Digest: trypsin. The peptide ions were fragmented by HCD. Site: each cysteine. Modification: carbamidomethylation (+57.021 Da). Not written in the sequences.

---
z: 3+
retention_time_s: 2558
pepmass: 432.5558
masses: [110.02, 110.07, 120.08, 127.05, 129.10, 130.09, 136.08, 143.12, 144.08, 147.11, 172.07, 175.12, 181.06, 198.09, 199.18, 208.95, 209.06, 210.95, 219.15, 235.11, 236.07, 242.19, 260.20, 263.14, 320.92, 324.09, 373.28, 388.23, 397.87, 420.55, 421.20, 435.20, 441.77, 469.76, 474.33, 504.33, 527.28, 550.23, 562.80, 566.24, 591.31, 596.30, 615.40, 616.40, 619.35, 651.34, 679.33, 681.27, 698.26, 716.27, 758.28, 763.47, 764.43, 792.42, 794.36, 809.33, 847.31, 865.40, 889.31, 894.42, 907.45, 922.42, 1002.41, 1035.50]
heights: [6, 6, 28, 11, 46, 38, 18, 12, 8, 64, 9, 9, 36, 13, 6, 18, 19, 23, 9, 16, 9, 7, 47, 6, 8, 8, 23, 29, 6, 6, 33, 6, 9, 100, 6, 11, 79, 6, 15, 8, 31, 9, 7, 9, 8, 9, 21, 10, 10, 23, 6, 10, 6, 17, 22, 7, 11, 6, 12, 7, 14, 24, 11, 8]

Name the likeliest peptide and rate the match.
NGADYRDMILK
Estimated probability: 0.99

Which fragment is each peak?
y1-H2O 129.10 | y1-NH3 130.09 | immonium Y 136.08 | a2 144.08 | y1 147.11 | b2 172.07 | y2-H2O 242.19 | y2 260.20 | y3 373.28 | y6(2+) 388.23 | int(DYR) 435.20 | y7(2+) 469.76 | y4 504.33 | y8(2+) 527.28 | int(DYRD) 550.23 | y9(2+) 562.80 | int(YRDM) 566.24 | y10(2+) 591.31 | y5 619.35

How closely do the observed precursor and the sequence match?
By calculation the m/z is 432.5519, which means an error of +8.9 ppm.